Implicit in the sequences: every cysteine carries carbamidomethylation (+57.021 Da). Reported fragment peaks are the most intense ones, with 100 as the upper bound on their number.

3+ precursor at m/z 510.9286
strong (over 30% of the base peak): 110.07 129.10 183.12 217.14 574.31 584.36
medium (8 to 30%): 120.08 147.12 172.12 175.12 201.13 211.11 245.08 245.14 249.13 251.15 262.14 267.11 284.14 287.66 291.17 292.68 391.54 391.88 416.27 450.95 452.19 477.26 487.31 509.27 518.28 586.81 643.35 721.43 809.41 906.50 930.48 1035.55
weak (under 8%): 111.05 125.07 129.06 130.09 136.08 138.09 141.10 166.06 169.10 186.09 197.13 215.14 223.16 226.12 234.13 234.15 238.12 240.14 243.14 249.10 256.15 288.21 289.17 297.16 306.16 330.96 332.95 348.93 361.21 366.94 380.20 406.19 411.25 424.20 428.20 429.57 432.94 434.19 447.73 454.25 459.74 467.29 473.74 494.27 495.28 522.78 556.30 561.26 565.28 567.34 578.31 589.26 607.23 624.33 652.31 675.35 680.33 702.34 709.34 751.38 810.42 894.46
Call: MLLHEGQHPAQLR via the M+1 peak [probable, 90%]
Modifications: none
Chemical formula: C66H108N22O18S
Intensity explained: 45%
Protein: Pyrroline-5-carboxylate reductase 3 (PYCR3, Q53H96)
Residues: 219-231
Taxon: Homo sapiens
Neutral mass: 1529.764 Da (M+1 peak)
Annotated peaks:
110.07 imm H
175.12 y1
217.14 a2
245.14 b2
288.21 y2
292.68 y5++
297.16 internal PAQ
306.16 internal HPA
361.21 y6++
380.20 internal LHE
391.54 y10+++
391.88 y10+++ iso1
416.27 y3
467.29 a4
473.74 b8++
487.31 y4
495.28 b4
509.27 y9-H2O++
518.28 y9++
567.34 y5-NH3
584.36 y5
586.81 y10++
624.33 b5
643.35 y11++
721.43 y6
809.41 b7
906.50 y8
1035.55 y9

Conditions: The sample was sourced from Homo sapiens. The proteins were cleaved with trypsin. The method of fragmentation was HCD.